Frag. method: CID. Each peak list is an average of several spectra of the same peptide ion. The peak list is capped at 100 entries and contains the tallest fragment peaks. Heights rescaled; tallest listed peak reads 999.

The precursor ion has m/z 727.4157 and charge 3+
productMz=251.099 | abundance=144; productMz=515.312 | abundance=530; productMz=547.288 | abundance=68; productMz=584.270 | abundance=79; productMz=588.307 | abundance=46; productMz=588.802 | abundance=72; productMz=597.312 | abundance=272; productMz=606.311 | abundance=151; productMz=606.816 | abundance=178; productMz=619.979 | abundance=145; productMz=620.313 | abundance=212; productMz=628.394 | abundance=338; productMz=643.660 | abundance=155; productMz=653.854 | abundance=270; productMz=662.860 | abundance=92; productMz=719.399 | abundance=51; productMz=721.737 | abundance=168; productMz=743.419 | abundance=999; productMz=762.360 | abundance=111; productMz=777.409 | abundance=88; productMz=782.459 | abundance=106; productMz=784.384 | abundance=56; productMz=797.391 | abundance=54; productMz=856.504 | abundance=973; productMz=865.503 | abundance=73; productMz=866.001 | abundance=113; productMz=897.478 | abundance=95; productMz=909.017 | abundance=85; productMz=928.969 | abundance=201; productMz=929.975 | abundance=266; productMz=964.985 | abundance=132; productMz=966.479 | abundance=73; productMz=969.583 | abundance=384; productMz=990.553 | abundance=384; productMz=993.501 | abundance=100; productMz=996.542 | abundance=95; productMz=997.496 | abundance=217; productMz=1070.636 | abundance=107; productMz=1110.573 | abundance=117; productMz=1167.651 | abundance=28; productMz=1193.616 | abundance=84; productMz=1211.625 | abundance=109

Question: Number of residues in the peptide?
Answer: Residues: 20.

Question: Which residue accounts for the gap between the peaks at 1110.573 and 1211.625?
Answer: Gap of 101.052 observed, consistent with residue mass 101.048 for threonine (T).

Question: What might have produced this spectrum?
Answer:
- SIYSPHVVNLTLIDLPGLTK [secure, 99%]

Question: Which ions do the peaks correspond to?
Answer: 251.10: internal YS; 515.31: y5; 547.29: internal PHVVN; 597.31: b11-H2O 2+; 606.31: b11 2+; 606.82: b11 2+ M+1; 628.39: y6; 653.85: b12-H2O 2+; 662.86: b12 2+; 719.40: b13 2+; 721.74: precursor-NH3 3+; 743.42: y7; 784.38: b7; 856.50: y8; 865.50: y16 2+; 866.00: y16 2+ M+1; 909.02: y17 2+; 969.58: y9; 990.55: y18 2+; 997.50: b9; 1070.64: y10; 1110.57: b10; 1193.62: b11-H2O; 1211.63: b11

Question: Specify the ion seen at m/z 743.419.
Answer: The m/z 743.419 peak is y7, meaning the last 7 residues (DLPGLTK), charge 1+.

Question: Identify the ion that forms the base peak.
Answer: Peak at m/z 743.419, assigned y7: the last 7 residues (DLPGLTK), charge 1+.

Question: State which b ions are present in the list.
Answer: b7, b9, b10, b11, b12 and b13.